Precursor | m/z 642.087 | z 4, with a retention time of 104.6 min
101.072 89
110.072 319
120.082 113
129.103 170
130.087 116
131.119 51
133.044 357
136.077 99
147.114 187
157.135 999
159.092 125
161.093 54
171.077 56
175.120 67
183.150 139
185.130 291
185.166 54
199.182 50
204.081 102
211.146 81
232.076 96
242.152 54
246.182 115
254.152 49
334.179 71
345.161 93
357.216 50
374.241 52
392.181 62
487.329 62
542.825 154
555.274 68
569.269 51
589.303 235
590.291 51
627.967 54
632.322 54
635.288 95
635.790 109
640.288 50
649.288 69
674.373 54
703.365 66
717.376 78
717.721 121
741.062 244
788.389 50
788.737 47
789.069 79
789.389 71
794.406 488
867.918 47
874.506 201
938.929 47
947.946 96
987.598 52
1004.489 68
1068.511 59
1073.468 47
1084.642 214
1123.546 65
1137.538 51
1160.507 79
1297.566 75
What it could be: {"ALC[Carbamidomethyl]AEADRLQQ[Deamidated]SHPLSATQIQVK": "50%", "ALC[Carbamidomethyl]AEADRLQ[Deamidated]QSHPLSATQIQVK": "45%"}
Too few site-determining ions to place the modification firmly.
Protein match: Spectrin alpha chain, non-erythrocytic 1 (SPTAN1, Q13813); Residues: 313-335; Neutral mass: 2564.319 Da
Peak labels (top candidate):
101.072 89 Q immonium
110.072 319 H immonium
120.082 113 unknown
129.103 170 y1-H2O+
130.087 116 y1-NH3+
131.119 51 unknown
133.044 357 C(cam) immonium
136.077 99 unknown
147.114 187 y1+
157.135 999 a2+
159.092 125 unknown
161.093 54 unknown
171.077 56 unknown
175.120 67 unknown
183.150 139 PL-CO internal
185.130 291 b2+
185.166 54 unknown
199.182 50 unknown
204.081 102 C[Carbamidomethyl]A-CO internal
211.146 81 PL internal
232.076 96 C[Carbamidomethyl]A internal
242.152 54 LQ internal
246.182 115 y2+
254.152 49 unknown
334.179 71 unknown
345.161 93 b3+
357.216 50 y3-NH3+
374.241 52 y3+
392.181 62 unknown
487.329 62 y4+
542.825 154 y10++
555.274 68 unknown
569.269 51 unknown
589.303 235 unknown
590.291 51 unknown
627.967 54 unknown
632.322 54 unknown
635.288 95 unknown
635.790 109 unknown
640.288 50 unknown
649.288 69 unknown
674.373 54 y18+++
703.365 66 unknown
717.376 78 y19+++
717.721 121 unknown
741.062 244 y20+++
788.389 50 unknown
788.737 47 unknown
789.069 79 unknown
789.389 71 unknown
794.406 488 y21+++
867.918 47 unknown
874.506 201 y8+
938.929 47 unknown
947.946 96 unknown
987.598 52 y9+
1004.489 68 unknown
1068.511 59 unknown
1073.468 47 unknown
1084.642 214 y10+
1123.546 65 unknown
1137.538 51 unknown
1160.507 79 unknown
1297.566 75 unknown

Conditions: Sample organism: Homo sapiens. The sample: method: Q Exactive, LC-MS/MS. The protease here was trypsin. The peptide ions were fragmented by HCD.